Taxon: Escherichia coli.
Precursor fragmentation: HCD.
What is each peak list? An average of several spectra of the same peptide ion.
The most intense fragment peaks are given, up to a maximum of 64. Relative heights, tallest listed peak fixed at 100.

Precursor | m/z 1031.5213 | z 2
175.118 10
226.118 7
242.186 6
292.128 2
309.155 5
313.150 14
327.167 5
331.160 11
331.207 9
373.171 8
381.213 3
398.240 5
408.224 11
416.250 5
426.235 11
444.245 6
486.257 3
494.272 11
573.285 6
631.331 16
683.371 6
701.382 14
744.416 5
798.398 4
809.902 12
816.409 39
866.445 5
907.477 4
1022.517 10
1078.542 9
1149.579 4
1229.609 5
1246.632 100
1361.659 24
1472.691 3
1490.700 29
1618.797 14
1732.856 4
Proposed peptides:
1. GSVSLKEDPAGNYIHYGVR (confidence 0.99)
Mods: none
Chemical formula: C91H140N26O29
Calculated monoisotopic mass: 2061.0280 Da
Matched intensity: 90%
Bond coverage: 13 of 18
Residues whose order the peaks leave open: G1-S4, G11-N12, G17-V18
Peak identities:
y1+	175.12
b3-H2O+	226.12
int(LK)	242.19
b4-H2O+	313.15
b4+	331.16
y3+	331.21
int(KED)	373.17
a5+	416.25
b5-H2O+	426.24
b5+	444.25
int(LKED)	486.26
y4+	494.27
y5+	631.33
b7-H2O+	683.37
b7+	701.38
y6+	744.42
b8-H2O+	798.40
y14++	809.90
b8+	816.41
y7+	907.48
prec-H2O++	1022.52
y9+	1078.54
y10+	1149.58
y11-NH3+	1229.61
y11+	1246.63
y12+	1361.66
y13-H2O+	1472.69
y13+	1490.70
y14+	1618.80